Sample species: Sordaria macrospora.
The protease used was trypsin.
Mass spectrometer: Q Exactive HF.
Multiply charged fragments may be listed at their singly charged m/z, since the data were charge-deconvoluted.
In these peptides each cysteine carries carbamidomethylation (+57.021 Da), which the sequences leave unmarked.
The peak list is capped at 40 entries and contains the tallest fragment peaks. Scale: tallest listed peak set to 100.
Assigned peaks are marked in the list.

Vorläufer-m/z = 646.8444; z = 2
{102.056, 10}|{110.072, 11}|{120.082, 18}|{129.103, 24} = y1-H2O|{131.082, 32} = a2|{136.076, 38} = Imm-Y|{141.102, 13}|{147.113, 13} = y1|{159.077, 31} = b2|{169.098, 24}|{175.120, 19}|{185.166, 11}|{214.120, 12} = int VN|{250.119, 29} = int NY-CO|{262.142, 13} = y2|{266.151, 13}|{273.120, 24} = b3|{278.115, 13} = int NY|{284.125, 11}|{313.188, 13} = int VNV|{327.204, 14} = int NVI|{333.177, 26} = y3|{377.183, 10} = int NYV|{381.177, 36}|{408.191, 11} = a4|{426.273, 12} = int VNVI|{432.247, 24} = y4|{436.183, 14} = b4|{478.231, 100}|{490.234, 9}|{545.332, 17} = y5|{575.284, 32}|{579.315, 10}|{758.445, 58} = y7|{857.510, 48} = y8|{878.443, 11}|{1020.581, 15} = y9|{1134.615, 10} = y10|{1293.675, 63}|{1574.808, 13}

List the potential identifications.
SANYVNVIVADK
Reliability: near certain, 99%
Alternative assignments: none in contention

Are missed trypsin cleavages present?
None were missed.

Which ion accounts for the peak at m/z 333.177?
That's y3 at m/z 333.177, in other words the last 3 residues (ADK), charge 1+.

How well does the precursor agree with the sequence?
Error in ppm: -2.3 (calculated m/z 646.8459).

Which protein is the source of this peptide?
Phosphoketolase (SMACR_06396, A0A8S8ZI62), residues 594 to 605.